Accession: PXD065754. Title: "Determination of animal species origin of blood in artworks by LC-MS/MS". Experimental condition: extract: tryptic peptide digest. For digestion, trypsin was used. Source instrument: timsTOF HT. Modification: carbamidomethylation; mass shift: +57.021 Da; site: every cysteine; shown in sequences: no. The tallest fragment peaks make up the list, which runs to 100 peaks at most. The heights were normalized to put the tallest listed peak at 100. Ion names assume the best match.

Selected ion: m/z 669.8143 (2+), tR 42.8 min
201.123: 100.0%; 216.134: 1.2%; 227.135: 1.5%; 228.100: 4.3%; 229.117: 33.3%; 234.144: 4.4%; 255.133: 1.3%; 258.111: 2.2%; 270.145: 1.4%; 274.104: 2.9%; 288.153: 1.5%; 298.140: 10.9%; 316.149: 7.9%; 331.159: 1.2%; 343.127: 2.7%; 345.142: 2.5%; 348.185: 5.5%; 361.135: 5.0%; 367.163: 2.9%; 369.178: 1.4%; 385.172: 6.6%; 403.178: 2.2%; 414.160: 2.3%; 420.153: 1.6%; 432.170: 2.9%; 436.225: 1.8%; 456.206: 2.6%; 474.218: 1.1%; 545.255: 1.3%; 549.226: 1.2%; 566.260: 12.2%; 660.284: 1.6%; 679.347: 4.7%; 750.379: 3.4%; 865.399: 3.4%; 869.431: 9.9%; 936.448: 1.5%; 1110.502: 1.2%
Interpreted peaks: 201.123 -> a2, 216.134 -> y2-H2O, 229.117 -> b2, 234.144 -> y2, 274.104 -> internal SAD, 288.153 -> a3, 298.140 -> b3-H2O, 316.149 -> b3, 331.159 -> y3-NH3, 345.142 -> internal SADA, 348.185 -> y3, 361.135 -> internal SSAD, 385.172 -> b4-H2O, 403.178 -> b4, 420.153 -> internal MSNS, 456.206 -> b5-H2O, 474.218 -> b5, 549.226 -> y5-NH3, 566.260 -> y5, 660.284 -> b7, 679.347 -> y6, 750.379 -> y7, 865.399 -> y8, 936.448 -> y9, 1110.502 -> y11
Rank 1: DLSSADAIMSNSK
Probability correct: 99%
Modified residues: none | Calculated monoisotopic mass: 1337.6133 Da | Precursor mass error: +0.6 ppm | Explained intensity: 86% | Cleavages seen: 9 of 12 | Neutral mass: 1337.614 Da